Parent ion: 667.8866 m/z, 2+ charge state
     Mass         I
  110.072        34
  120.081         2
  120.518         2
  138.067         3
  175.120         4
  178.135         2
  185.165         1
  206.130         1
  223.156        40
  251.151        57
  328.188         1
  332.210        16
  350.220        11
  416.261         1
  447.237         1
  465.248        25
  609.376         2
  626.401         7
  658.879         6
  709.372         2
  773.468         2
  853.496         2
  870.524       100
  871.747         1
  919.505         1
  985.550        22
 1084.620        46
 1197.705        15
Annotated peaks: 175.120 -> y1, 416.261 -> y3, 626.401 -> y5, 773.468 -> y6, 870.524 -> y7, 985.550 -> y8, 1084.620 -> y9, 1197.705 -> y10, 251.151 -> b2, 350.220 -> b3, 465.248 -> b4, 709.372 -> b6, 919.505 -> b8, 609.376 -> y5-NH3, 853.496 -> y7-NH3, 332.210 -> b3-H2O, 447.237 -> b4-H2O, 223.156 -> a2, 658.879 -> parent-H2O²⁺, 328.188 -> int LVD, 110.072 -> immonium H, 120.081 -> immonium F
Proposed peptides:
1. HLVDPFPLLQR (firm, 99%)
Mods: none; Matched intensity: 97%; Backbone bonds with an ion: 8 of 10; Source protein: Heterodisulfide reductase subunit B (SAMN02745219_00999, A0A1M6DU41); Residues: 268-278; Measured neutral mass: 1333.759 Da; Residues whose order the peaks leave open: P7-L8, L9-Q10

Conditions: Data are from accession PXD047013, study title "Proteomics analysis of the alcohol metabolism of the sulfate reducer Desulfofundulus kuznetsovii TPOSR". Sample source (organism): Desulfofundulus sp. TPOSR. Experimental condition: strain: TPOSR (DSM 110707); genome: GCF_011393055.1; material: cells; treatment: lactate (20 mM) as electron donor; time: mid-exponential phase. The digest was prepared with trypsin. Instrument: Orbitrap Exploris 480 (fragmentation by HCD).